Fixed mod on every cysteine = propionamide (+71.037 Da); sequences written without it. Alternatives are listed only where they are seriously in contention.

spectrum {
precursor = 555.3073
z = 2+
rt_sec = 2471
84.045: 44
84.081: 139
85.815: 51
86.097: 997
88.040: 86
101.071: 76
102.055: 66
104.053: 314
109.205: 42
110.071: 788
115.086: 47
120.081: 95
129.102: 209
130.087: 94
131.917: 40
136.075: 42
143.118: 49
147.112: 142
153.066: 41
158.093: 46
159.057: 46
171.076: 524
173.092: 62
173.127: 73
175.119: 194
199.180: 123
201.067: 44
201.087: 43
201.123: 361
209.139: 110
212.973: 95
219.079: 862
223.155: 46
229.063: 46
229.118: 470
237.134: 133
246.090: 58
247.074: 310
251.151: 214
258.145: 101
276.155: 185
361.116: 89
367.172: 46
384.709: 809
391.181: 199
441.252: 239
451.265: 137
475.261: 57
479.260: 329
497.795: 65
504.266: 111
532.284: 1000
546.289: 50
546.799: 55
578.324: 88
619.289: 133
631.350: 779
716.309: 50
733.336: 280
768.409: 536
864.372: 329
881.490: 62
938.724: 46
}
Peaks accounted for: 175.119 is y1 | 475.261 is y4 | 532.284 is y5 | 631.350 is y6 | 768.409 is y7 | 384.709 is y7(2+) | 881.490 is y8 | 441.252 is y8(2+) | 497.795 is y9(2+) | 229.118 is b2 | 479.260 is b4 | 578.324 is b5 | 158.093 is y1-NH3 | 88.040 is a1 | 201.123 is a2 | 451.265 is a4 | 546.799 is parent-NH3(2+) | 209.139 is int(HV-CO) | 223.155 is int(LH-CO) | 237.134 is int(HV) | 251.151 is int(LH) | 258.145 is int(VGT) | 84.045 is immonium Q-NH3 | 86.097 is immonium L/I | 101.071 is immonium Q | 110.071 is immonium H
Best match: DLLHVGTQAR
Confidence in the match: confident
Mods: none; Calculated mass: 1108.5989 Da; Matched intensity: 60%; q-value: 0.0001; Protein: 5-oxoprolinase (OPLAH, Q75WB5); Protein positions: 106-115; Organism: Bos taurus; Residues the ladder does not order: T7-A9
Probably mixed in: DMMNDIDEK (2+, m/z 555.73): 147.112 is y1 | 247.074 is b2 | 276.155 is y2 | 391.181 is y3 | 504.266 is y4 | 619.289 is y5 | 733.336 is y6 | 864.372 is y7

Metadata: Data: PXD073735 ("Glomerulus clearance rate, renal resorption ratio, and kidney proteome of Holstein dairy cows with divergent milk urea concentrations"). The biological source of the sample is Bos taurus. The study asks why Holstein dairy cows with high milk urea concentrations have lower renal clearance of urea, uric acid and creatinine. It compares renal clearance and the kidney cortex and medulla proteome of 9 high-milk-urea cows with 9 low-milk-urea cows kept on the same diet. Sample conditions: strain: German Holstein; material: kidney cortex and medulla; medium: total mixed ration, 15% crude protein. Digestion enzyme: trypsin. Acquisition was done on Q Exactive HF.